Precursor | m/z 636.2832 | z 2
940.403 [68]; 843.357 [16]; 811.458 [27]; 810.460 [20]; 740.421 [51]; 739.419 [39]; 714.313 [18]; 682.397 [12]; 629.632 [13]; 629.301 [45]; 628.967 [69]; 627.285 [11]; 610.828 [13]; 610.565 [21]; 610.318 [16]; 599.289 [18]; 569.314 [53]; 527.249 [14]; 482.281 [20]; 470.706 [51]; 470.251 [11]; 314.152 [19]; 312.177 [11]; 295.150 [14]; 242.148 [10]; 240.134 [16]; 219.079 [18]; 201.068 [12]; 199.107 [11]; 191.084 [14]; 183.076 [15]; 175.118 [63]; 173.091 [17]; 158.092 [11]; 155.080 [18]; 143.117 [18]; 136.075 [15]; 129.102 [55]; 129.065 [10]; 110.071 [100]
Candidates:
- MSLPEDEGHTR | near certain, 98%
Chemical formula: C51H82N16O20S | Precursor mass error: -7.3 ppm | Bonds covered: 7 of 10 | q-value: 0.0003 | From protein: Bromodomain-containing protein 7 (BRD7, Q9NPI1) | Species: Homo sapiens | Specificity: one end was not made by the enzyme | Order not fixed by the main ion series: M1-S2, G8-T10
Labelled peaks:
940.403 [68] "y8"; 843.357 [16] "y7"; 811.458 [27] "unassigned"; 810.460 [20] "unassigned"; 740.421 [51] "unassigned"; 739.419 [39] "unassigned"; 714.313 [18] "y6"; 682.397 [12] "unassigned"; 629.632 [13] "unassigned"; 629.301 [45] "unassigned"; 628.967 [69] "unassigned"; 627.285 [11] "precursor-H2O++"; 610.828 [13] "unassigned"; 610.565 [21] "unassigned"; 610.318 [16] "unassigned"; 599.289 [18] "y5"; 569.314 [53] "unassigned"; 527.249 [14] "y9++"; 482.281 [20] "unassigned"; 470.706 [51] "y8++"; 470.251 [11] "y4"; 314.152 [19] "b3-H2O"; 312.177 [11] "unassigned"; 295.150 [14] "unassigned"; 242.148 [10] "unassigned"; 240.134 [16] "unassigned"; 219.079 [18] "b2"; 201.068 [12] "b2-H2O"; 199.107 [11] "unassigned"; 191.084 [14] "a2"; 183.076 [15] "unassigned"; 175.118 [63] "y1"; 173.091 [17] "unassigned"; 158.092 [11] "y1-NH3"; 155.080 [18] "unassigned"; 143.117 [18] "unassigned"; 136.075 [15] "unassigned"; 129.102 [55] "unassigned"; 129.065 [10] "unassigned"; 110.071 [100] "H immonium"

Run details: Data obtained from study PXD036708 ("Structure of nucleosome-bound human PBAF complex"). The sample was prepared from Homo sapiens. Recorded for this sample: strain: Expi293F; material: purified recombinant PBAF complex bound to acetylated nucleosome; treatment: DSS cross-linking with ADP-BeF3. Enzyme used for proteolysis: trypsin. Setup: Q Exactive, HCD.